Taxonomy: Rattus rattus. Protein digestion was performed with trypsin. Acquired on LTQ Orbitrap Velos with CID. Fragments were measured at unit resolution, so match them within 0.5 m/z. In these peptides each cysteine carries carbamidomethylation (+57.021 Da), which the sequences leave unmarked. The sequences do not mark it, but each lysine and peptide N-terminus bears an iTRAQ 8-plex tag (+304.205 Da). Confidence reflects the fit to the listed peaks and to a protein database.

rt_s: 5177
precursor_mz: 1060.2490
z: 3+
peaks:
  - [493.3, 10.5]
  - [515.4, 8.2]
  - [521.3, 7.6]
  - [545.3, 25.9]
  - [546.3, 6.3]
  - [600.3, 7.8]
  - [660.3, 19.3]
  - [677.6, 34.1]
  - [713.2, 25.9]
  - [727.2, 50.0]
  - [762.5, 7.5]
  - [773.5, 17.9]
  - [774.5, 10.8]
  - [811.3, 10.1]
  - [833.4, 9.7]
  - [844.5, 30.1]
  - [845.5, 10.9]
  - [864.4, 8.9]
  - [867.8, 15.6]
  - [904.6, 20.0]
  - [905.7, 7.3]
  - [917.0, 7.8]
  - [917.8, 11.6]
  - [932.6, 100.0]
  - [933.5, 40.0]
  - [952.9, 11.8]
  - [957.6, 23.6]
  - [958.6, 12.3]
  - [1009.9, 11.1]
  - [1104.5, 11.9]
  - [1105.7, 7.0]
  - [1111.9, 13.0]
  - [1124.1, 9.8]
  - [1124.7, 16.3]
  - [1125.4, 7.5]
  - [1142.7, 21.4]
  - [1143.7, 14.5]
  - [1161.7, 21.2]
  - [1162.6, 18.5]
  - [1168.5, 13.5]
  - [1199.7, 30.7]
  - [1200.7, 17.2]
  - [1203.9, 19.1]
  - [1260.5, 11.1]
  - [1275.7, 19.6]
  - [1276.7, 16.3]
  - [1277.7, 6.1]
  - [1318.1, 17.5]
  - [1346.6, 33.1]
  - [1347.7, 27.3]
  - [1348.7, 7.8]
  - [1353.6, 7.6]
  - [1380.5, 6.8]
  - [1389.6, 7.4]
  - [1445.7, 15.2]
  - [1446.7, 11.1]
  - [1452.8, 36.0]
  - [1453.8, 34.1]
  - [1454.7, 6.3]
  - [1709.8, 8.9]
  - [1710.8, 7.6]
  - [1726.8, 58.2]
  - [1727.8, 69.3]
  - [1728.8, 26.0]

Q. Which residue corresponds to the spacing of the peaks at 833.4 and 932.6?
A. Gap of 99.2 observed, consistent with residue mass 99.1 for valine (V).

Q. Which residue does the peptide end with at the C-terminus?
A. The residue is arginine (R).

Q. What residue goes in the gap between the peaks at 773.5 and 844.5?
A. The gap equals 71.0 and corresponds to alanine (A), which has a residue mass of 71.0.

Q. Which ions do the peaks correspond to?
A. [(545.3, "y5"), (660.3, "y6"), (773.5, "y7"), (844.5, "y8"), (957.6, "y9"), (1104.5, "y10"), (1161.7, "y11"), (1275.7, "y12"), (1346.6, "y13"), (1726.8, "y17"), (864.4, "y17++"), (1124.1, "y23++"), (762.5, "b4"), (833.4, "b5"), (932.6, "b6"), (515.4, "b7++"), (1142.7, "b8"), (1199.7, "b9"), (600.3, "b9++"), (677.6, "b11++"), (1452.8, "b12"), (727.2, "b12++"), (811.3, "b14++"), (867.8, "b15++"), (917.0, "b16++"), (952.9, "b17++"), (1009.9, "b18++"), (1111.9, "b20++"), (1168.5, "b21++"), (1203.9, "b22++"), (1260.5, "b23++"), (1318.1, "b24++"), (1353.6, "b25++"), (904.6, "a6 or y18-H2O++"), (1445.7, "y14 or b27++"), (546.3, "y5 isotope"), (774.5, "y7 isotope"), (845.5, "y8 isotope"), (933.5, "b6 isotope"), (958.6, "y9 isotope"), (1105.7, "y10 isotope"), (1162.6, "y11 isotope"), (1200.7, "b9 isotope"), (1276.7, "y12 isotope"), (1347.7, "y13 isotope"), (1453.8, "b12 isotope"), (1727.8, "y17 isotope")]

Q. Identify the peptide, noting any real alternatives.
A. DRGEAVPLGPGVPALVANGFLALDAANNR (almost certain)

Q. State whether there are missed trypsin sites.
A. No cut occurred after R2, so the count is 1.

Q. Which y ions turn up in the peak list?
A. y5, y6, y7, y8, y9, y10, y11, y12, y13, y17 and y23.